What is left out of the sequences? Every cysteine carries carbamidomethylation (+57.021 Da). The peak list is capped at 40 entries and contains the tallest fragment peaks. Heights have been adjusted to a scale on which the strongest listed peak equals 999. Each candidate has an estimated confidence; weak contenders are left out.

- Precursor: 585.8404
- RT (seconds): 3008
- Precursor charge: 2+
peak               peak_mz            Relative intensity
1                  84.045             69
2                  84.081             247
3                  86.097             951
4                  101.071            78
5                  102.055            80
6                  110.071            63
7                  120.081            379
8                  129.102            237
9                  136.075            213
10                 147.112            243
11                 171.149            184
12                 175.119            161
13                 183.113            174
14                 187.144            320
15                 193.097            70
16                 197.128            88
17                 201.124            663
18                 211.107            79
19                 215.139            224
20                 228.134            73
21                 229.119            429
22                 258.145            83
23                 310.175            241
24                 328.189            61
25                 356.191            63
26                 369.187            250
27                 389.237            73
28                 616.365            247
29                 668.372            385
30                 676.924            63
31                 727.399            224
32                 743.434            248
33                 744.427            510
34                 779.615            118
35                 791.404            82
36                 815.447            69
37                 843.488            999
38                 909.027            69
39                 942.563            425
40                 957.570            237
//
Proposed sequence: EVVVQNILEK (high)
PTMs: none
Mass error: +0.6 ppm
Intensity explained: 64%
Cleavages seen: 6 of 9
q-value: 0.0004
Neutral mass: 1169.666 Da
Order not fixed by the main ion series: E1-V2, N6-I7, L8-E9
Peak identities: 147.112 is y1 +K, 389.237 is y3 +LE, 616.365 is y5 +NI, 744.427 is y6 +Q, 843.488 is y7 +V, 942.563 is y8 +V, 229.119 is b2 +EV, 328.189 is b3 +V, 129.102 is y1-H2O, 258.145 is y2-H2O, 727.399 is y6-NH3, 211.107 is b2-H2O, 310.175 is b3-H2O, 102.055 is a1, 201.124 is a2, 228.134 is int(VQ), 356.191 is int(QNI), 84.045 is immonium E-H2O, 84.081 is immonium K-NH3, 86.097 is immonium L/I, 101.071 is immonium Q

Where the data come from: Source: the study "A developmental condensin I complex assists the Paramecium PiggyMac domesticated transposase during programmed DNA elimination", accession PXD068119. Derived from Paramecium tetraurelia. The digestion used trypsin. MS instrument: timsTOF Pro 2.